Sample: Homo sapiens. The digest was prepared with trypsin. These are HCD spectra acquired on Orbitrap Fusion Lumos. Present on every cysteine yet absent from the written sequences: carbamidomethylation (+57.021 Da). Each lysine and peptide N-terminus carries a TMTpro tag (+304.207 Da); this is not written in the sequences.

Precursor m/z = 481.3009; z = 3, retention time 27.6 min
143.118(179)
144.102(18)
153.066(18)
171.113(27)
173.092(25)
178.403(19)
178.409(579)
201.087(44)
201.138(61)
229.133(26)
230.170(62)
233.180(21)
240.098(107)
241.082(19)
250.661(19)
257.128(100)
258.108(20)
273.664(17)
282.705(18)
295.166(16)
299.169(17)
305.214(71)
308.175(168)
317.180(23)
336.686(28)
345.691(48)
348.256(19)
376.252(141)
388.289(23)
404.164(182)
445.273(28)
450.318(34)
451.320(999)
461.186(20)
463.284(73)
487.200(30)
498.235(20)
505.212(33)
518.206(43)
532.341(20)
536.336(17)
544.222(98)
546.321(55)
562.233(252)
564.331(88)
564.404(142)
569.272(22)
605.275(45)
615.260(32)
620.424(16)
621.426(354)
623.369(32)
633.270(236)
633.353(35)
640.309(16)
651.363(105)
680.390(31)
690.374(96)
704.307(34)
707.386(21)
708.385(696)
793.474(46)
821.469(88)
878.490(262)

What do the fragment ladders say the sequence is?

Charge 3+ and m/z 481.3009 put the neutral mass of the precursor at 1440.881 Da.

The y-ion series, read from the C-terminus, with a start of 19.018 (water plus a proton):
y1 451.320: +432.302 = K(+304.21)
y2 564.404: +113.084 = L/I
y3 621.426: +57.022 = G
Whole peptide (MH+) minus the last y ion: 820.46 = an unassigned stretch

b fragments, read from the N-terminus, starting with one proton (1.007):
b1 376.252: +375.245 = A with the terminal +304.21
b2 463.284: +87.032 = S
b3 564.331: +101.047 = T
b4 651.363: +87.032 = S
b5 708.385: +57.022 = G
b6 821.469: +113.084 = L/I
b7 878.490: +57.021 = G
From: last b ion; to: whole peptide (MH+ - H2O); difference: 545.39 = a gap, perhaps K(+304.21) + L/I

Match = ASTSGLGIK, mass (calc.) = 1440.880 Da. The masses do not tell L from I, so that choice is not read from the ladders.

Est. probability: 0.99
Interpreted peaks:
451.32 y(1)+
564.40 y(2)+
282.71 y(2)++
621.43 y(3)+
376.25 b(1)+
463.28 b(2)+
564.33 b(3)+
651.36 b(4)+
708.39 b(5)+
821.47 b(6)+
878.49 b(7)+
445.27 b(2)-H2O+
546.32 b(3)-H2O+
633.35 b(4)-H2O+
690.37 b(5)-H2O+
348.26 a(1)+
536.34 a(3)+
623.37 a(4)+
680.39 a(5)+
793.47 a(6)+
143.12 int(GL-CO)
171.11 int(GL)
305.21 tag ion